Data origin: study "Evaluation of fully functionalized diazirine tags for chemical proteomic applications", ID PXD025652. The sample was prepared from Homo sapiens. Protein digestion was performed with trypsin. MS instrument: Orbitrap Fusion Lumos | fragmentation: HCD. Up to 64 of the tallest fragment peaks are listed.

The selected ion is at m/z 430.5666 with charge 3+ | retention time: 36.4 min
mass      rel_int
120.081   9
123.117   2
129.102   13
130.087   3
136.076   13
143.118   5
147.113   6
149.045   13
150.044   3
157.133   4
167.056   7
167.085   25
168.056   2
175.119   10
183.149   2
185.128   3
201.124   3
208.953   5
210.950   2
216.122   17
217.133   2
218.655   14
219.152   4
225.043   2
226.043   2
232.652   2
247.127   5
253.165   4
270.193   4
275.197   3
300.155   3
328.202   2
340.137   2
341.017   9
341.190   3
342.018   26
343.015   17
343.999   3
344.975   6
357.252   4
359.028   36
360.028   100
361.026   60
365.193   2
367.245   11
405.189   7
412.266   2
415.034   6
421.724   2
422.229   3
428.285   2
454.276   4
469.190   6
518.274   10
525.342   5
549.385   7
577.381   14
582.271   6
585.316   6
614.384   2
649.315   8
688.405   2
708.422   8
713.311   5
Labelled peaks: 175.119 -> y1; 232.652 -> b4^2+; 253.165 -> b2-NH3; 270.193 -> b2; 367.245 -> b3; 405.189 -> y6-NH3^2+; 469.190 -> y3; 518.274 -> y4-CH4SO; 549.385 -> a5; 577.381 -> b5; 582.271 -> y4; 649.315 -> y5-CH4SO; 708.422 -> b6; 713.311 -> y5
Ranked matches:
#1 LRPPIMIM[Oxidation]M[Oxidation]R, probability 90%
Molecular formula: C55H100N16O13S3 | Explained intensity: 18% | Bonds covered: 7 of 9 | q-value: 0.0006 | From protein: Lanosterol 14-alpha demethylase (CYP51A1, Q16850) | Precursor neutral mass: 1288.678 Da